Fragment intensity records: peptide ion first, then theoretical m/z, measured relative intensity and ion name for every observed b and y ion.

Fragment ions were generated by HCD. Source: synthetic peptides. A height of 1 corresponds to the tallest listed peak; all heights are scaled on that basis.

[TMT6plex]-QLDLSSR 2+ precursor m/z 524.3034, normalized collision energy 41
- [175.119, 0.430] "y1"
- [262.151, 0.070] "y2"
- [349.183, 0.070] "y3"
- [358.229, 0.350] "b1"
- [462.267, 0.810] "y4"
- [471.313, 0.160] "b2"
- [577.294, 0.080] "y5"
- [586.340, 1.000] "b3"
- [690.378, 0.120] "y6"
- [699.424, 0.190] "b4"
- [786.456, 0.110] "b5"

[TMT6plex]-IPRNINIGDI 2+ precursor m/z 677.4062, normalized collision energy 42
- [132.102, 0.180] "y1"
- [247.129, 0.150] "y2"
- [304.150, 0.040] "y3"
- [343.254, 1.000] "b1"
- [412.271, 0.090] "b5++"
- [417.234, 0.020] "y4"
- [440.307, 0.030] "b2"
- [469.293, 0.650] "b6++"
- [525.835, 0.070] "b7++"
- [554.345, 0.130] "b8++"
- [596.408, 0.020] "b3"
- [611.859, 0.510] "b9++"
- [710.451, 0.050] "b4"
- [823.535, 0.030] "b5"
- [937.578, 0.160] "b6"
- [1011.558, 0.340] "y9"
- [1222.711, 0.030] "b9"

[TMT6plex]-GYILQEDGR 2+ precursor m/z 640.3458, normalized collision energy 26
- [175.119, 0.050] "y1"
- [232.140, 1.000] "y2"
- [287.192, 0.040] "b1"
- [347.167, 0.130] "y3"
- [450.255, 0.080] "b2"
- [476.210, 0.020] "y4"
- [563.339, 0.150] "b3"
- [604.269, 0.030] "y5"
- [676.423, 0.150] "b4"
- [717.353, 0.060] "y6"
- [804.482, 0.100] "b5"
- [830.437, 0.040] "y7"
- [933.524, 0.130] "b6"
- [993.500, 0.030] "y8"
- [1048.551, 0.730] "b7"
- [1105.573, 0.050] "b8"

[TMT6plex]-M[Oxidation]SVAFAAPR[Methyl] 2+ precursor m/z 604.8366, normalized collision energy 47
- [189.135, 1.000] "y1"
- [286.187, 0.620] "y2"
- [357.224, 0.190] "y3"
- [377.206, 0.190] "b1"
- [428.262, 0.220] "y4"
- [464.238, 0.120] "b2"
- [563.306, 0.190] "b3"
- [575.330, 0.140] "y5"
- [634.343, 0.370] "b4"
- [646.367, 0.270] "y6"
- [745.436, 0.780] "y7"
- [781.412, 0.130] "b5"
- [832.468, 0.510] "y8"
- [852.449, 0.050] "b6"

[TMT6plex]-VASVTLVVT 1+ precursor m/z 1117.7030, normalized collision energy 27
- [329.239, 0.040] "b1"
- [400.276, 0.060] "b2"
- [487.308, 0.070] "b3"
- [586.376, 0.190] "b4"
- [687.424, 0.240] "b5"
- [800.508, 0.490] "b6"
- [899.576, 1.000] "b7"
- [998.645, 0.690] "b8"

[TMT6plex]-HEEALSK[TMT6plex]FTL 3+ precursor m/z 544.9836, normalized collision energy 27
- [132.102, 0.050] "y1"
- [233.150, 0.250] "y2"
- [248.639, 0.020] "b2++"
- [313.161, 0.360] "b3++"
- [348.679, 1.000] "b4++"
- [367.229, 0.070] "b1"
- [380.218, 0.090] "y3"
- [405.221, 0.360] "b5++"
- [412.758, 0.020] "y5++"
- [448.737, 0.170] "b6++"
- [469.300, 0.060] "y6++"
- [496.272, 0.040] "b2"
- [625.314, 0.110] "b3"
- [627.366, 0.970] "b7++"
- [696.351, 0.470] "b4"
- [700.901, 0.510] "b8++"
- [737.476, 0.120] "y4"
- [751.424, 0.060] "b9++"
- [809.435, 0.120] "b5"
- [824.508, 0.460] "y5"
- [937.592, 0.090] "y6"
- [1008.629, 0.030] "y7"

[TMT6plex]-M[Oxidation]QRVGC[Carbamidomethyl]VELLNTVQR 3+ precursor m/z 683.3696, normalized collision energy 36
- [175.119, 1.000] "y1"
- [303.178, 0.117] "y2"
- [331.186, 0.078] "b3++"
- [402.246, 0.117] "y3"
- [409.231, 0.039] "b5++"
- [489.247, 0.039] "b6++"
- [503.294, 0.195] "y4"
- [538.781, 0.026] "b7++"
- [603.302, 0.260] "b8++"
- [617.337, 0.545] "y5"
- [659.844, 0.234] "b9++"
- [694.372, 0.013] "y12++"
- [716.386, 0.182] "b10++"
- [730.421, 0.545] "y6"
- [772.422, 0.130] "y13++"
- [773.408, 0.247] "b11++"
- [817.455, 0.026] "b5"
- [823.931, 0.169] "b12++"
- [836.452, 0.416] "y14++"
- [843.505, 0.571] "y7"
- [873.466, 0.052] "b13++"
- [972.547, 0.480] "y8"
- [1071.616, 0.208] "y9"
- [1231.646, 0.052] "y10"
- [1288.668, 0.143] "y11"
- [1387.736, 0.078] "y12"

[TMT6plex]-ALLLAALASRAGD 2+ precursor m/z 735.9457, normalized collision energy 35
- [301.207, 1.000] "b1"
- [414.291, 0.980] "b2"
- [527.375, 0.770] "b3"
- [605.398, 0.370] "b10++"
- [640.460, 0.470] "b4"
- [669.427, 0.160] "b12++"
- [711.497, 0.480] "b5"
- [760.395, 0.300] "y8"
- [782.534, 0.740] "b6"
- [831.432, 0.710] "y9"
- [895.618, 0.210] "b7"
- [944.516, 0.820] "y10"
- [966.655, 0.220] "b8"
- [1057.600, 0.830] "y11"
- [1170.684, 0.480] "y12"

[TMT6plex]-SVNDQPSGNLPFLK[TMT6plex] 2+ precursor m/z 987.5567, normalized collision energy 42
- [317.202, 0.460] "b1"
- [376.276, 0.510] "y1"
- [416.271, 0.200] "b2"
- [489.360, 0.250] "y2"
- [530.314, 0.180] "b3"
- [636.428, 0.050] "y3"
- [645.341, 1.000] "b4"
- [733.481, 0.550] "y4"
- [773.399, 0.300] "b5"
- [846.565, 0.040] "y5"
- [870.452, 0.020] "b6"
- [957.484, 0.020] "b7"
- [1014.505, 0.020] "b8"
- [1017.629, 0.020] "y7"
- [1128.548, 0.100] "b9"
- [1201.714, 0.030] "y9"
- [1241.632, 0.020] "b10"

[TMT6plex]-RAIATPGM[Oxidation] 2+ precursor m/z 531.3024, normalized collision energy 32
- [166.053, 0.480] "y1"
- [223.075, 0.210] "y2"
- [320.127, 1.000] "y3"
- [321.218, 0.060] "b4++"
- [371.742, 0.390] "b5++"
- [386.271, 0.070] "b1"
- [420.269, 0.100] "b6++"
- [421.175, 0.080] "y4"
- [448.779, 0.420] "b7++"
- [457.308, 0.110] "b2"
- [570.393, 0.090] "b3"
- [641.430, 0.220] "b4"
- [742.477, 0.960] "b5"
- [896.552, 0.290] "b7"

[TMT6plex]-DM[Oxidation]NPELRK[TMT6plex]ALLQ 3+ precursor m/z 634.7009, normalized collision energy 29
- [147.076, 0.093] "y1"
- [260.160, 0.058] "y2"
- [345.197, 0.128] "b1"
- [492.233, 0.012] "b2"
- [535.866, 1.000] "y7++"
- [551.282, 0.012] "b7++"
- [606.275, 0.058] "b3"
- [648.914, 0.105] "y9++"
- [705.935, 0.047] "y10++"
- [779.453, 0.058] "y11++"
- [801.540, 0.012] "y5"
- [821.971, 0.012] "b10++"
- [832.371, 0.105] "b5"

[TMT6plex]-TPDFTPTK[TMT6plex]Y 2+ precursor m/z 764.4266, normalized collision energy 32
- [331.218, 0.900] "b1"
- [539.339, 0.110] "y2"
- [543.298, 0.570] "b3"
- [599.321, 0.060] "y8++"
- [640.387, 0.050] "y3"
- [673.890, 0.260] "b8++"
- [690.366, 0.130] "b4"
- [737.440, 0.940] "y4"
- [791.414, 0.230] "b5"
- [838.487, 0.220] "y5"
- [985.556, 0.500] "y6"
- [989.514, 0.050] "b7"
- [1100.583, 0.080] "y7"
- [1197.635, 1.000] "y8"

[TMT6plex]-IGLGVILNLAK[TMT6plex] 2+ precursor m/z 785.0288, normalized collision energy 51
- [343.254, 0.430] "b1"
- [376.276, 0.270] "y1"
- [400.276, 0.640] "b2"
- [447.313, 0.180] "y2"
- [513.360, 0.380] "b3"
- [560.397, 0.060] "y3"
- [570.381, 1.000] "b4"
- [669.450, 0.450] "b5"
- [674.440, 0.050] "y4"
- [782.534, 0.130] "b6"
- [787.524, 0.030] "y5"
- [895.618, 0.030] "b7"
- [1009.661, 0.030] "b8"